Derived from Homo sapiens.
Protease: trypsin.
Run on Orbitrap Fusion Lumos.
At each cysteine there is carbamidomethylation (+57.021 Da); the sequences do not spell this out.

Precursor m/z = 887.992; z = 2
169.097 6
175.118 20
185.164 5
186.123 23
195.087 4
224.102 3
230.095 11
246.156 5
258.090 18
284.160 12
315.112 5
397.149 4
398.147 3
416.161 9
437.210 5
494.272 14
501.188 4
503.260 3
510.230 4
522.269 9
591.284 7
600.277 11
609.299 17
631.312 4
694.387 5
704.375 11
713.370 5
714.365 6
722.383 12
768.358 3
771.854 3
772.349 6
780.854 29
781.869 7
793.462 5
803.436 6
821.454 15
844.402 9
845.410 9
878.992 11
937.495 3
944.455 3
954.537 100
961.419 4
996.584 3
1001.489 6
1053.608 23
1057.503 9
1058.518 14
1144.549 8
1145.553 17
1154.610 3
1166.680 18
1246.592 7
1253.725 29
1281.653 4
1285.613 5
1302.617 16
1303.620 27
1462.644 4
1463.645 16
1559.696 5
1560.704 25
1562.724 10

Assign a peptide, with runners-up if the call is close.
  VIDGHSLVPLLQGAEAR	99%

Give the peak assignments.
y1	175.12
a2	185.16
int GH	195.09
y2	246.16
int DGHS	397.15
a5	494.27
y5	503.26
b5	522.27
b6-H2O	591.28
b6	609.30
y6	631.31
a7	694.39
b7-H2O	704.38
b7	722.38
a8	793.46
b8-H2O	803.44
b8	821.45
p-H2O++	878.99
y9-NH3	937.50
y9	954.54
y10	1053.61
y11	1166.68
y12	1253.73

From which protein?
Arylsulfatase D (ARSD, P51689), residues 434 to 450.

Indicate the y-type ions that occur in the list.
y1, y2, y5, y6, y9, y10, y11 and y12.

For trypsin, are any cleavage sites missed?
The peptide contains none.